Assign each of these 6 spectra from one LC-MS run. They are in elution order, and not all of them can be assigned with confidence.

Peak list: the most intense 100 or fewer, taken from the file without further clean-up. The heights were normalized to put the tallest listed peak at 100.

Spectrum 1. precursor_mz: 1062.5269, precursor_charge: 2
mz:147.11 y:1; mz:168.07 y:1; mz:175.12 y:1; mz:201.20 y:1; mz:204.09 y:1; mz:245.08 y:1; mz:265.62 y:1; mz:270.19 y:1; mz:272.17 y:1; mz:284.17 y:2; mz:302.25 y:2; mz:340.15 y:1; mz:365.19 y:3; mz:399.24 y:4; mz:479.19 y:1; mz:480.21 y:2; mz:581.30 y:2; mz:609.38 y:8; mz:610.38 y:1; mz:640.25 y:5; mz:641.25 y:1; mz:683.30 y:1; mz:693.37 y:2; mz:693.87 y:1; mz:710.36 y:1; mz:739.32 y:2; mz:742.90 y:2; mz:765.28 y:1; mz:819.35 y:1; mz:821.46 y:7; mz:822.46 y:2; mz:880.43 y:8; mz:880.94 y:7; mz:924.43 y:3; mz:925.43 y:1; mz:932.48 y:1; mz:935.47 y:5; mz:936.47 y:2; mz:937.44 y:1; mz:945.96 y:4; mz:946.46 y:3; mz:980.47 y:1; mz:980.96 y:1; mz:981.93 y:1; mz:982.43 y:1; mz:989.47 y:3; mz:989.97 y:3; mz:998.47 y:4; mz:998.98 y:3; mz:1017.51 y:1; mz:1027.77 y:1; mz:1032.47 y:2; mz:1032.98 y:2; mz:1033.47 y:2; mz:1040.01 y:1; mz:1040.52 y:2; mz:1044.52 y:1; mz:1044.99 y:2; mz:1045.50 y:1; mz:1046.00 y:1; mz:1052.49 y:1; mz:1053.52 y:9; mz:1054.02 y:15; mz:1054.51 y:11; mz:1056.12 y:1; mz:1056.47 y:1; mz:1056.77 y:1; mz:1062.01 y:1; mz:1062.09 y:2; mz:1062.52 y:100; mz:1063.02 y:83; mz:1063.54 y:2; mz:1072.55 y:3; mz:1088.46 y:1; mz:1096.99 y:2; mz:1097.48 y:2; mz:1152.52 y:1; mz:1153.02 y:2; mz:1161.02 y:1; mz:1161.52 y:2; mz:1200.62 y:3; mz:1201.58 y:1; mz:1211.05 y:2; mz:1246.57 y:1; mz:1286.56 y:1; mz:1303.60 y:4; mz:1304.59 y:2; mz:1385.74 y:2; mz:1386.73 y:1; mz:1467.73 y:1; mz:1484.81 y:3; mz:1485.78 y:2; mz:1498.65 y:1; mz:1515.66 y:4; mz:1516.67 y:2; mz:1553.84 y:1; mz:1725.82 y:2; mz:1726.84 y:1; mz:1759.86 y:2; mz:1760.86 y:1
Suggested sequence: RIEPIPDNHQK[+57.0215]VC[+57.0215]DMSK 0.90
Formula: C88H146N28O29S2
Error: +6.6 ppm
Intensity explained: 81%
Measured neutral mass: 2123.039 Da
Order not shown by the fragments: R1-I2, P4-I5, P6-D7, N8-H9
Fragment ions:
147.11: y1+
270.19: b2+
365.19: y3+
399.24: b3+
480.21: y4+
609.38: b5+
610.38: b5+ 13C
640.25: y5+
641.25: y5+ 13C
693.37: b11++
693.87: b11++ 13C
739.32: y6+
742.90: b12++
821.46: b7+
822.46: b7+ 13C
880.43: b14++
880.94: b14++ 13C
924.43: y7+
925.43: y7+ 13C
937.44: b15-NH3++
945.96: b15++
946.46: b15++ 13C
980.47: b16-H2O++
980.96: b16-H2O++ 13C
989.47: b16++
989.97: b16++ 13C
1052.49: y8+
1053.52: precursor-H2O++
1054.02: precursor-NH3++
1054.51: precursor-NH3++ 13C
1062.52: precursor++
1063.02: precursor++ 13C
1072.55: b9+
1200.62: b10+
1286.56: y10-NH3+
1303.60: y10+
1304.59: y10+ 13C
1385.74: b11+
1386.73: b11+ 13C
1484.81: b12+
1498.65: y12-NH3+
1515.66: y12+
1516.67: y12+ 13C
1725.82: y14+
1726.84: y14+ 13C
1759.86: b14+
1760.86: b14+ 13C

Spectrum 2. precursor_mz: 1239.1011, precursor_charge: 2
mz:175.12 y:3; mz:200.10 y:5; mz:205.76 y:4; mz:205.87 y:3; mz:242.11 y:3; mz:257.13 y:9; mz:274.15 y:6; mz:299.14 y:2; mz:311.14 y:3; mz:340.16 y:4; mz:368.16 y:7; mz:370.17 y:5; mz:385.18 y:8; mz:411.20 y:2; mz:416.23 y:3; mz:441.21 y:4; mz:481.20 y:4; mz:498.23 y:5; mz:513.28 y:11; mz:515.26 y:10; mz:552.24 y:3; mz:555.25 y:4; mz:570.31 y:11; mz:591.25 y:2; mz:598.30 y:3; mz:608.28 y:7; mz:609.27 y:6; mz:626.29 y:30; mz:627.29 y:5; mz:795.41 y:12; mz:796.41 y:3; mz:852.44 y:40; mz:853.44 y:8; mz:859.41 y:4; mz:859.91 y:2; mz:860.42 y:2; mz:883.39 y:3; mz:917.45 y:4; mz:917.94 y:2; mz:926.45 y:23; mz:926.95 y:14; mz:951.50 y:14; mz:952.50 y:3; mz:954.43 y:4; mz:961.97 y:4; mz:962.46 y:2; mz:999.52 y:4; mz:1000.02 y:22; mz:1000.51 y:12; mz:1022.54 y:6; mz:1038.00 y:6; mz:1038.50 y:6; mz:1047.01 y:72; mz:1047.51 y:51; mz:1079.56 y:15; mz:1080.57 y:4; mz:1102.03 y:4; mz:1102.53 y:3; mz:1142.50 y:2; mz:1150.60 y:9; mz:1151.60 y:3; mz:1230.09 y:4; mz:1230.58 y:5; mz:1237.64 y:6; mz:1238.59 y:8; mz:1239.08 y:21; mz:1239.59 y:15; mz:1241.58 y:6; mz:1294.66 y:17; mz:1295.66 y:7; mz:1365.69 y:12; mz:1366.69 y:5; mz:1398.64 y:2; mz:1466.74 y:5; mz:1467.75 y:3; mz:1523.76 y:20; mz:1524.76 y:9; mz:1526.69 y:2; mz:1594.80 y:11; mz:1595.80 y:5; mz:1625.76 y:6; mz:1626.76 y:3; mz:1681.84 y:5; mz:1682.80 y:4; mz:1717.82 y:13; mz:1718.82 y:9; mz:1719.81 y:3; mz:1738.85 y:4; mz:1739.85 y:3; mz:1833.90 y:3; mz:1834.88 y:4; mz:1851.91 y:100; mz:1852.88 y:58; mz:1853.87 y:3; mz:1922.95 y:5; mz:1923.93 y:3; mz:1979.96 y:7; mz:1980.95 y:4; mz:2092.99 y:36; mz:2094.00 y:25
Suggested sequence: GAAGQP[+15.9949]GAP[+15.9949]GSAGTAGSAGAVGPQGPP[+15.9949]GAR 0.75
Measured neutral mass: 2476.188 Da
Fragment ions:
175.12: y1+
200.10: b3+
242.11: int. QP[+15.9949]
257.13: b4+
299.14: int. GQP[+15.9949]
340.16: int. GPQG
368.16: b5-NH3+
370.17: int. AGQP[+15.9949]
385.18: b5+
416.23: y4+
481.20: b6-NH3+
498.23: b6+
513.28: y5+
555.25: b7+
570.31: y6+
598.30: a8+
608.28: b8-H2O+
609.27: b8-NH3+
626.29: b8+
627.29: b8+ 13C
795.41: y8+
852.44: y9+
853.44: y9+ 13C
883.39: b11+
917.45: y22-H2O++
917.94: y22-H2O++ 13C
926.45: y22++
926.95: y22++ 13C
951.50: y10+
952.50: y10+ 13C
954.43: b12+
961.97: y23++
1022.54: y11+
1038.00: y25-H2O++
1038.50: y25-H2O++ 13C
1047.01: y25++
1047.51: y25++ 13C
1079.56: y12+
1080.57: y12+ 13C
1102.03: y26-H2O++
1102.53: y26-H2O++ 13C
1150.60: y13+
1151.60: y13+ 13C
1230.09: precursor-H2O++
1230.58: precursor-H2O++ 13C
1294.66: y15+
1295.66: y15+ 13C
1365.69: y16+
1366.69: y16+ 13C
1398.64: b18+
1466.74: y17+
1467.75: y17+ 13C
1523.76: y18+
1524.76: y18+ 13C
1526.69: b20+
1594.80: y19+
1595.80: y19+ 13C
1625.76: b21+
1626.76: b21+ 13C
1681.84: y20+
1682.80: b22+
1738.85: y21+
1739.85: y21+ 13C
1833.90: y22-H2O+
1834.88: y22-NH3+
1851.91: y22+
1922.95: y23+
1979.96: y24+
2092.99: y25+
2094.00: y25+ 13C

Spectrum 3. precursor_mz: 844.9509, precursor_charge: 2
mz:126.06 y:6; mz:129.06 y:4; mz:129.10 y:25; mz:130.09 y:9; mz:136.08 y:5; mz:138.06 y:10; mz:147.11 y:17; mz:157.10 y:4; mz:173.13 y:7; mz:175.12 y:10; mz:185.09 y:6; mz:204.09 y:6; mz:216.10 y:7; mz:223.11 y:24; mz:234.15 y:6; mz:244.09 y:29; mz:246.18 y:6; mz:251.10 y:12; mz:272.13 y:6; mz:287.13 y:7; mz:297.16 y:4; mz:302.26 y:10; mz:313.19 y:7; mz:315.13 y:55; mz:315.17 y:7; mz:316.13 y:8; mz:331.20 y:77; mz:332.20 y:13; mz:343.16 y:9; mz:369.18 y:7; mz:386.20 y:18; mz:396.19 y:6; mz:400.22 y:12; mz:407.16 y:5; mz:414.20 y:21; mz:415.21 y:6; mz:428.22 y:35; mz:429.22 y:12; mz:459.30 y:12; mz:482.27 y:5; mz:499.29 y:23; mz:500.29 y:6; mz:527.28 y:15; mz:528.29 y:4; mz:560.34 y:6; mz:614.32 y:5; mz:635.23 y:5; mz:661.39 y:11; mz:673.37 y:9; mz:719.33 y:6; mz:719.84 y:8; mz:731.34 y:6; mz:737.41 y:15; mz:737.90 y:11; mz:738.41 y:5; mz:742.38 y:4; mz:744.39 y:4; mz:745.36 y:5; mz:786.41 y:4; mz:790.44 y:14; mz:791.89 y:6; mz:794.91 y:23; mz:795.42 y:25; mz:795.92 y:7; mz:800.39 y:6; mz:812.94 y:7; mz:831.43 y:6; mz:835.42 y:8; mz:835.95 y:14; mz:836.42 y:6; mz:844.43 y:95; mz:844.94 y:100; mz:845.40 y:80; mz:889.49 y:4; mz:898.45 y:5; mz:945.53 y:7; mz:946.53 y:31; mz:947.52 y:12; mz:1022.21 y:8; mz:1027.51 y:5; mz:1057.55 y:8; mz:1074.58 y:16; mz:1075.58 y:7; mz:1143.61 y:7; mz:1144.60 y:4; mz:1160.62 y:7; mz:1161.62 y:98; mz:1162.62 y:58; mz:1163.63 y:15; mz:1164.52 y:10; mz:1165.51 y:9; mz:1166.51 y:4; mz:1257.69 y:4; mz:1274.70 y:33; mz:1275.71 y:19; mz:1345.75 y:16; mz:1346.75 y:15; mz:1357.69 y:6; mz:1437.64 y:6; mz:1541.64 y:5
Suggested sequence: VN[+0.9840]GAATTQGVQTTKPSK 0.70 / VNGAATTQGVQ[+0.9840]TTKPSK 0.25
Measured neutral mass: 1687.887 Da
Fragment ions for the leading candidate:
129.10: y1-H2O+
130.09: y1-NH3+
147.11: y1+
234.15: y2+
244.09: int. N[+0.9840]GA
272.13: b3+
287.13: int. TQG
313.19: y3-H2O+
315.13: int. N[+0.9840]GAA
315.17: a4+
316.13: int. N[+0.9840]GAA 13C
331.20: y3+
332.20: y3+ 13C
343.16: b4+
386.20: a5+
396.19: b5-H2O+
414.20: b5+
415.21: b5+ 13C
459.30: y4+
560.34: y5+
661.39: y6+
786.41: y16-H2O++
795.42: y16++
795.92: y16++ 13C
835.95: precursor-H2O++
1257.69: y12-H2O+

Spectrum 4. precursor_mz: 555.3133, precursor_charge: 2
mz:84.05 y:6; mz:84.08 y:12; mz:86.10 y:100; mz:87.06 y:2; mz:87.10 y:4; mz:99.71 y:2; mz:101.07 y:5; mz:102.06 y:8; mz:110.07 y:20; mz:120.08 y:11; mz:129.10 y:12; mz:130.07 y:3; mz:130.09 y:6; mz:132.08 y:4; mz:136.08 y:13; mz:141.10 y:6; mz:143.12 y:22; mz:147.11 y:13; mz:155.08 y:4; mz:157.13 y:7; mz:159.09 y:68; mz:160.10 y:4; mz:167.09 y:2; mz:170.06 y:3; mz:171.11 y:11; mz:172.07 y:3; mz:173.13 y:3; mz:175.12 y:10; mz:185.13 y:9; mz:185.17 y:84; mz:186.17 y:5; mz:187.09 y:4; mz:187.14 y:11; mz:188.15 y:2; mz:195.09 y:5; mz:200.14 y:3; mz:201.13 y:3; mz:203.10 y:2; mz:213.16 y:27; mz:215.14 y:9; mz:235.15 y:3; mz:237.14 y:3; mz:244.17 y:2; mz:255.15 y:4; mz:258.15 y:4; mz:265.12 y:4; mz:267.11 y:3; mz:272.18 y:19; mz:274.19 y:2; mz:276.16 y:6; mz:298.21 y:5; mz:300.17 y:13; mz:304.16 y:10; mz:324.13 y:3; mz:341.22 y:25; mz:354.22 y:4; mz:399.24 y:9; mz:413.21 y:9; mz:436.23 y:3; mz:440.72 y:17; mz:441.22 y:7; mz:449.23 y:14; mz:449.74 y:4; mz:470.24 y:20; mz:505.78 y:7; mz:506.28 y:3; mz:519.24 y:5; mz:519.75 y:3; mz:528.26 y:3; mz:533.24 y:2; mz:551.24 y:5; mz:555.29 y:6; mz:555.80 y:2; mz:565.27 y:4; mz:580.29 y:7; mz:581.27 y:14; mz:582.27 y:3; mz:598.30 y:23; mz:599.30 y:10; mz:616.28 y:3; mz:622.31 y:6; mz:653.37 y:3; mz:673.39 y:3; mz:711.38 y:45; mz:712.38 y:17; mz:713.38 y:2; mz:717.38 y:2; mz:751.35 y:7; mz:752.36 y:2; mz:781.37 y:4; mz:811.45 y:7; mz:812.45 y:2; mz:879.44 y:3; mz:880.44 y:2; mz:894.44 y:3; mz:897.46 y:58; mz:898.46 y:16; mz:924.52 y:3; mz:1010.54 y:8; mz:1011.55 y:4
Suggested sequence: VLWLQGHEK 0.99
Formula: C52H80N14O13
Error: +8.2 ppm
Intensity explained: 72%
Measured neutral mass: 1108.612 Da
Order not shown by the fragments: none
Fragment ions:
84.05: imm. E-H2O
84.08: imm. K-NH3
86.10: imm. L/I
87.10: imm. L/I 13C
101.07: imm. Q
102.06: imm. E
110.07: imm. H
129.10: y1-H2O+
130.09: y1-NH3+
147.11: y1+
159.09: imm. W
160.10: imm. W 13C
167.09: int. GH-CO
185.17: a2+
186.17: a2+ 13C
195.09: int. GH
213.16: b2+
258.15: y2-H2O+
267.11: int. HE
272.18: int. LW-CO
276.16: y2+
300.17: int. LW
324.13: int. GHE
399.24: b3+
413.21: y3+
436.23: int. LQGH
440.72: y7-NH3++
441.22: y7-NH3++ 13C
449.23: y7++
449.74: y7++ 13C
470.24: y4+
505.78: y8++
506.28: y8++ 13C
580.29: y5-H2O+
581.27: y5-NH3+
582.27: y5-NH3+ 13C
598.30: y5+
599.30: y5+ 13C
711.38: y6+
712.38: y6+ 13C
713.38: y6+ 13C2
879.44: y7-H2O+
880.44: y7-H2O+ 13C
897.46: y7+
898.46: y7+ 13C
1010.54: y8+
1011.55: y8+ 13C

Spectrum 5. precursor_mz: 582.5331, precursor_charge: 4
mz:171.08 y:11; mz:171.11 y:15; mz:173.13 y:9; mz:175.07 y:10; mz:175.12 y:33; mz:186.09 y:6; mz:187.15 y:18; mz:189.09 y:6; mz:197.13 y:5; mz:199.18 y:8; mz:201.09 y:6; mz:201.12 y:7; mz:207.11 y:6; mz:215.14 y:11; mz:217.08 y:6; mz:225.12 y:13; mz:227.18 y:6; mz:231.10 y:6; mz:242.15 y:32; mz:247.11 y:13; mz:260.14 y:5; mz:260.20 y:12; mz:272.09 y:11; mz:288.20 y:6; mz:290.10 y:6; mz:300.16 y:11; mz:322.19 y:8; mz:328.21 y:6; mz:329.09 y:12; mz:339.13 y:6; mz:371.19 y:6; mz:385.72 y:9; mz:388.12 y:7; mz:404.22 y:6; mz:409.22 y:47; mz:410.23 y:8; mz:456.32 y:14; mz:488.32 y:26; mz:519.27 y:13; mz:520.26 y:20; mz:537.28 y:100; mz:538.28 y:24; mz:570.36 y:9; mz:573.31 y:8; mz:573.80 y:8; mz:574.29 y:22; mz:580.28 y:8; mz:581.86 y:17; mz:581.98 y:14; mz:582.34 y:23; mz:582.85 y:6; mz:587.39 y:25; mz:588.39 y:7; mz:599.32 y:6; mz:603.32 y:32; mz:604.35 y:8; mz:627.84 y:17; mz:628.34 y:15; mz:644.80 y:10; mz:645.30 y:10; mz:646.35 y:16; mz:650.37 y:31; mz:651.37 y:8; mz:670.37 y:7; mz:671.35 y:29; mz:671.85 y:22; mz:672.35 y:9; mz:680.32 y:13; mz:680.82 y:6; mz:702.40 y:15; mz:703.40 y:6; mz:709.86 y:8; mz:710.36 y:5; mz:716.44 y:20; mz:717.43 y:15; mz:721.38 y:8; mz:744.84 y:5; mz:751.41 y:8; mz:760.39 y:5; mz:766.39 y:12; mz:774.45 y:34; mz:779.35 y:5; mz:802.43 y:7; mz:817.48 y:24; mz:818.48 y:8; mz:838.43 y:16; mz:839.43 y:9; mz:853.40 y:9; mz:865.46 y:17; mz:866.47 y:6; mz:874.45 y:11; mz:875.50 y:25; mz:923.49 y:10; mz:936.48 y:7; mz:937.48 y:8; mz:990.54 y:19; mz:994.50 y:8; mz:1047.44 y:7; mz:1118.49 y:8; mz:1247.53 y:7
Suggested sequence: LQEEM[+15.9949]VQREEAESTLQSFR isolated at M+1 0.99
Formula: C96H156N28O37S
Intensity explained: 31%
Measured neutral mass: 2326.103 Da (M+1 peak)
Order not shown by the fragments: L1-Q2, E4-E9
Fragment ions:
175.12: y1+
225.12: b2-NH3+
242.15: b2+
260.14: y4-H2O++
322.19: y2+
371.19: b3+
409.22: y3+
410.23: y3+ 13C
519.27: y4-H2O+
520.26: y4-NH3+
537.28: y4+
538.28: y4+ 13C
580.28: b9++
644.80: b10++
645.30: b10++ 13C
650.37: y5+
651.37: y5+ 13C
680.32: b11++
680.82: b11++ 13C
744.84: b12++
751.41: y6+
779.35: b13-H2O++

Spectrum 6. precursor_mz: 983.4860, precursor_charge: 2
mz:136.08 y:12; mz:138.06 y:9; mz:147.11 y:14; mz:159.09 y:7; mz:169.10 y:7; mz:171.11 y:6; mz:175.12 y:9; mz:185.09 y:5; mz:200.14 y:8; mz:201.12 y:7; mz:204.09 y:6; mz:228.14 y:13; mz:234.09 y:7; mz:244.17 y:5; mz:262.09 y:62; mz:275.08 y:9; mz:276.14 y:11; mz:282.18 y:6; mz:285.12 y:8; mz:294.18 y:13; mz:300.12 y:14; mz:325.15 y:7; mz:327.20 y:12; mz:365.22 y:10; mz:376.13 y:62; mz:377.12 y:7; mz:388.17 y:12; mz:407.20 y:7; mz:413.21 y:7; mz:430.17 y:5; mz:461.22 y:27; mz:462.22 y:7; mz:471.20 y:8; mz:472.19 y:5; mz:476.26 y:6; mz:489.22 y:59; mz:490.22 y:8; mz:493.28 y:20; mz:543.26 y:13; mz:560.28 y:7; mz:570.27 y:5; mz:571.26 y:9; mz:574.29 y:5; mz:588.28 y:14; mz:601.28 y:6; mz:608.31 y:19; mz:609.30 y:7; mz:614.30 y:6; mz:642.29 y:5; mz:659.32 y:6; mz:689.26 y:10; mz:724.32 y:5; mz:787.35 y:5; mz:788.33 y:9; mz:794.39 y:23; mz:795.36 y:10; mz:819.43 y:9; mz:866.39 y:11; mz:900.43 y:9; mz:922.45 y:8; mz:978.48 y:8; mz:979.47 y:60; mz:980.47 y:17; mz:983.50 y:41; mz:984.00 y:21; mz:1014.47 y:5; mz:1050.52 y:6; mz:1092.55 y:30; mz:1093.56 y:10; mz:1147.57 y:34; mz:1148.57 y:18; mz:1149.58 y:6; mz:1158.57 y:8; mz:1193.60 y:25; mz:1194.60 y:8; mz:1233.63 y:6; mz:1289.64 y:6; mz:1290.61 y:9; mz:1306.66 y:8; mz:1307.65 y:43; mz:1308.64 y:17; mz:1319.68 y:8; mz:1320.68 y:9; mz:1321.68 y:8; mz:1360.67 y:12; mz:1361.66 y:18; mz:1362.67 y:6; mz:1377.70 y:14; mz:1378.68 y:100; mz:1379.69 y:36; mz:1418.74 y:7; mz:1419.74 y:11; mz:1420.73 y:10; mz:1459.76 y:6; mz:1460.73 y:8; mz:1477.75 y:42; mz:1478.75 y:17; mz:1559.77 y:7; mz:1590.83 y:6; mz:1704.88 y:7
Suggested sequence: TC[+57.0215]NLVANTLGQWN[+0.9840]QAFK 0.99
Formula: C86H132N24O27S
Error: +8.1 ppm
Intensity explained: 67%
Measured neutral mass: 1964.957 Da
Order not shown by the fragments: T1-C2
Fragment ions:
147.11: y1+
159.09: imm. W
171.11: int. VA
200.14: int. NL-CO
228.14: int. NL
234.09: a2+
262.09: b2+
275.08: int. C[+57.0215]N
294.18: y2+
327.20: int. NLV
365.22: y3+
376.13: b3+
388.17: int. C[+57.0215]NL
430.17: int. QWN[+0.9840]
461.22: a4+
462.22: a4+ 13C
471.20: b4-H2O+
472.19: b4-NH3+
476.26: y4-NH3+
489.22: b4+
490.22: b4+ 13C
493.28: y4+
560.28: a5+
571.26: b5-NH3+
588.28: b5+
608.31: y5+
642.29: b6-NH3+
659.32: b6+
794.39: y6+
922.45: y7+
979.47: y8+
980.47: y8+ 13C
1092.55: y9+
1093.56: y9+ 13C
1193.60: y10+
1194.60: y10+ 13C
1289.64: y11-H2O+
1290.61: y11-NH3+
1307.65: y11+
1308.64: y11+ 13C
1360.67: y12-H2O+
1361.66: y12-NH3+
1362.67: y12-NH3+ 13C
1378.68: y12+
1379.69: y12+ 13C
1460.73: y13-NH3+
1477.75: y13+
1478.75: y13+ 13C
1590.83: y14+
1704.88: y15+

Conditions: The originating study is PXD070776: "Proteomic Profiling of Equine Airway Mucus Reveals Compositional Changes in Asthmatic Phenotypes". Species: Equus caballus. Experimental condition: material: airway mucus from bronchoalveolar lavage fluid; extract: Alcian Blue precipitated mucus pellet, FASP tryptic digest. Digested with trypsin. Fragmentation was carried out by HCD, with Q Exactive HF as the instrument.